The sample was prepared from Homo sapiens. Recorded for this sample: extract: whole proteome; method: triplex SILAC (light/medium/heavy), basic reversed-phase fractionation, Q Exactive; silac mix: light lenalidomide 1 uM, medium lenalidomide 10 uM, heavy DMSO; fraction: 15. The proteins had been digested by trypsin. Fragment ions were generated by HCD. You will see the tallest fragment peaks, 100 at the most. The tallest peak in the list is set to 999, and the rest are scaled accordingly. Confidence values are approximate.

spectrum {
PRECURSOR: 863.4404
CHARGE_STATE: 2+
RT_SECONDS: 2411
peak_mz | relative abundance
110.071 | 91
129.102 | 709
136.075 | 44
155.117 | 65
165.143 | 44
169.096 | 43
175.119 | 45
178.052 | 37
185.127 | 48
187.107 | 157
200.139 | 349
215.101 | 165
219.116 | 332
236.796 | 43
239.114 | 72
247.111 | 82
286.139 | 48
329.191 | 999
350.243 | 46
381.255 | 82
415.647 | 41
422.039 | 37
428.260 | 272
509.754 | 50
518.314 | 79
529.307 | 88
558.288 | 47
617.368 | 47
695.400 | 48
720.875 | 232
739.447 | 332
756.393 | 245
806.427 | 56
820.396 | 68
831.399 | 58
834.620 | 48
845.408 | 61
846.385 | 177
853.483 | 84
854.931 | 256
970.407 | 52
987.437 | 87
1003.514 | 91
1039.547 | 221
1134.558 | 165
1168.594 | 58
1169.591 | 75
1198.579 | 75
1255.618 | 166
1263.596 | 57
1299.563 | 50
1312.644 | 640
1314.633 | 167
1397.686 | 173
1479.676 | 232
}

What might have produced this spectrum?
1. DVAKGSEGENPLTVPGR, near certain, 99%

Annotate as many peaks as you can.
175.119 -> y1 | 187.107 -> a2 | 200.139 -> internal AK | 215.101 -> b2 | 286.139 -> b3 | 329.191 -> y3 | 428.260 -> y4 | 529.307 -> y5 | 558.288 -> b6 | 720.875 -> y14++ | 739.447 -> y7 | 756.393 -> y15++ | 853.483 -> y8 | 854.931 -> parent-NH3++ | 970.407 -> b10-NH3 | 987.437 -> b10 | 1039.547 -> y10 | 1168.594 -> y11 | 1169.591 -> y11 M+1 | 1255.618 -> y12 | 1312.644 -> y13 | 1397.686 -> b14

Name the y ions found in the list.
y1, y3, y4, y5, y7, y8, y10, y11, y12, y13, y14 and y15.

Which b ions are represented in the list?
b2, b3, b6, b10 and b14.